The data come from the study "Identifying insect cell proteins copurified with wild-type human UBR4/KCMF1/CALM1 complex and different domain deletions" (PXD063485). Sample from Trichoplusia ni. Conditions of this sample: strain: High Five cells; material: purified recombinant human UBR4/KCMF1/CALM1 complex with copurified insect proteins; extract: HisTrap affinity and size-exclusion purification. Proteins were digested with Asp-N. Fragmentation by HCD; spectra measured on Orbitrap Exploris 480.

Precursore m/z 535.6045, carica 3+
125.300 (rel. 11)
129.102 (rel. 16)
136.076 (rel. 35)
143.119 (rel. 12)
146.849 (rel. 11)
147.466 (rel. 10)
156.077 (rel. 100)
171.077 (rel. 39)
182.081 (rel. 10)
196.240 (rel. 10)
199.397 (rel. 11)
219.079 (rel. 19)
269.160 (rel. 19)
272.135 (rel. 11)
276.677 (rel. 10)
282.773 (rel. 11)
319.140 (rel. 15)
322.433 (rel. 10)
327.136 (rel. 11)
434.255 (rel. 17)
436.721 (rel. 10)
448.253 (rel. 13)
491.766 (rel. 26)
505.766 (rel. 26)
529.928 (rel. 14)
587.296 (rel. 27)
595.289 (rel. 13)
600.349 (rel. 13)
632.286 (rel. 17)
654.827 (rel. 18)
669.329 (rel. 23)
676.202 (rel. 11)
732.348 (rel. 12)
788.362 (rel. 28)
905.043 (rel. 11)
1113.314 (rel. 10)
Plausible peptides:
1. DRLSKC[Carbamidomethyl]LHYYIH (very high, 99%)
Modified residues: carbamidomethylation on C6 | Formula: C72H109N21O19S | Theoretical neutral mass: 1603.7929 Da | Precursor error: -0.8 ppm | Cleavages seen: 7 of 11 | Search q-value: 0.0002 | Neutral mass: 1603.792 Da
Interpreted peaks: 136.076 = immonium Y, 156.077 = y1, 269.160 = y2, 272.135 = b2, 327.136 = int. YY, 505.766 = b8++, 529.928 = parent-NH3+++, 587.296 = b9++, 595.289 = y4, 600.349 = b5, 732.348 = y5